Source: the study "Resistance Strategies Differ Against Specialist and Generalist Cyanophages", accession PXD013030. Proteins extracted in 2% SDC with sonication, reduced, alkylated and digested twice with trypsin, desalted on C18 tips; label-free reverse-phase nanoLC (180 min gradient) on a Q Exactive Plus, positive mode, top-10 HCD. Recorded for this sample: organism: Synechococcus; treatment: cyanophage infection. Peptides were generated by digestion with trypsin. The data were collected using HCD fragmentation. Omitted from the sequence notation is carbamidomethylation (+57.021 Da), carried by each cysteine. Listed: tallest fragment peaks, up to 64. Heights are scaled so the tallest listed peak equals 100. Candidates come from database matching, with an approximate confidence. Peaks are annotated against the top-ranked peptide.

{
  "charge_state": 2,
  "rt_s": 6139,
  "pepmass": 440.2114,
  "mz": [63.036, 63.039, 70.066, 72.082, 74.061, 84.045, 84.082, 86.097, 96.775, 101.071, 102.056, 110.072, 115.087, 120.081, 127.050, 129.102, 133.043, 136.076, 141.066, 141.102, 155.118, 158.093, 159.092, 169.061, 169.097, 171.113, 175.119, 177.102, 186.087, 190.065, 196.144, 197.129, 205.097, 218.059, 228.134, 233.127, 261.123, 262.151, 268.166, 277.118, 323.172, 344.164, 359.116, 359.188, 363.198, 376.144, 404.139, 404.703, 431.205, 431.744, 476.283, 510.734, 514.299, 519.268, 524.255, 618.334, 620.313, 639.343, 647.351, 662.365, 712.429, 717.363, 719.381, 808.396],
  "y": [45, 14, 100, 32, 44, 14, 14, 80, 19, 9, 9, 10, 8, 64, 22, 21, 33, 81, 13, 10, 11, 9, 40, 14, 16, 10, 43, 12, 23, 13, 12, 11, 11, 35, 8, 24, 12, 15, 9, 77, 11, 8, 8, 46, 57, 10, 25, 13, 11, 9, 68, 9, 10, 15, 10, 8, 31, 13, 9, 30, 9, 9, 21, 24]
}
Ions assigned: imm T = 74.06 | imm L/I = 86.10 | a1 = 133.04 | y1-17 = 158.09 | imm W = 159.09 | y1 = 175.12 | a2 = 190.07 | b2 = 218.06 | y2 = 262.15 | y5-17^2 = 323.17 | y3 = 363.20 | a3 = 376.14 | b3 = 404.14 | p-18^2 = 431.21 | y4 = 476.28 | y5 = 662.37 | y6 = 719.38
ID: CGWITSR
Assignment confidence: secure
Close rivals: none
Elemental formula: C37H58N12O11S | Monoisotopic mass: 878.4069 Da | Mass error: +1.6 ppm | Intensity explained: 36% | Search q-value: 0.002 | Specificity: one end was not made by the enzyme | Residues whose order the peaks leave open: none